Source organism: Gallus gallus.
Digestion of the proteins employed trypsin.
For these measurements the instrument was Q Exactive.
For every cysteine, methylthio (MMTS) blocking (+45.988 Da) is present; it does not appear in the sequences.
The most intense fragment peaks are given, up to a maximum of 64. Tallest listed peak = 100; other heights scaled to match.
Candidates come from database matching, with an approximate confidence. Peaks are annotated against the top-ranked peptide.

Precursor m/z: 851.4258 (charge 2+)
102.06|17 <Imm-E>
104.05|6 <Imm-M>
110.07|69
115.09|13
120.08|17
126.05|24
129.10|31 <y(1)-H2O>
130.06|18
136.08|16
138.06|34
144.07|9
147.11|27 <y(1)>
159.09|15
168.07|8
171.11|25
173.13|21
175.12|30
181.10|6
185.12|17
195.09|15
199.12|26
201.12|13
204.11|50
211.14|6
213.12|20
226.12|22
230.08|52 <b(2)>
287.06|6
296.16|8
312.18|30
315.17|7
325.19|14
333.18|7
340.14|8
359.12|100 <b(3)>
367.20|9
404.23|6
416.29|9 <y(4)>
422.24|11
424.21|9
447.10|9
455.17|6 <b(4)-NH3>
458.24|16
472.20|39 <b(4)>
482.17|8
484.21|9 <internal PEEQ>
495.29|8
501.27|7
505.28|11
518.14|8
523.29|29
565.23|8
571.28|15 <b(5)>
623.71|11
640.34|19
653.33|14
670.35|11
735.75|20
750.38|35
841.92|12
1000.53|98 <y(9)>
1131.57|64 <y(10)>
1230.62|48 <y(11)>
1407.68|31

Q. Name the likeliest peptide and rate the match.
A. NDEIVMPEEQTGLVK (high, 99%)

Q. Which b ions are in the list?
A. b2, b3, b4 and b5.

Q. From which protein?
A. Golgi-specific brefeldin A-resistance guanine nucleotide exchange factor 1 (GBF1, A0A8V0ZGA4), residues 918 to 932.

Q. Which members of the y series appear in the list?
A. y1, y4, y9, y10 and y11.

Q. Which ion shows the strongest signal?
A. At m/z 359.12 the ion is b(3), which denotes the first 3 residues (NDE), charge 1+.